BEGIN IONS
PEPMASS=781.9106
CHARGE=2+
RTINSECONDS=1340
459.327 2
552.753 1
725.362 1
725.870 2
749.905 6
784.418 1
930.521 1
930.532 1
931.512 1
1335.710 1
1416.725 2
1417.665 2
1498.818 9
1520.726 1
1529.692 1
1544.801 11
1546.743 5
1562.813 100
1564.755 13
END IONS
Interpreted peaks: y4 459.327, y13²⁺ 725.362, parent-CH4SO²⁺ 749.905, y9 930.521, parent 1562.813
Likeliest peptide: IDM(+15.99)EKGEGLDLAKK (fairly high)
Mods: oxidation on M3
Monoisotopic mass: 1561.8022 Da
Mass error: +2.9 ppm
Explained intensity: 68%
Backbone bonds with an ion: 3 of 13
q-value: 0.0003
Protein match: Thioredoxin family protein (D1632_08000, A0A3M7LBY7)
Species: Chryseobacterium nematophagum
Residues whose order the peaks leave open: D2-K5, G6-D10, L11-K14

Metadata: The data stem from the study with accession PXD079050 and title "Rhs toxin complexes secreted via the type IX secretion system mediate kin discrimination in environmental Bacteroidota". This sample is of Chryseobacterium nematophagum origin. Experimental condition: material: culture supernatant (secreted proteins); genotype: wild type; time: overnight culture; extract: TCA precipitation. The peptides result from digestion with trypsin. These spectra were measured on timsTOF HT.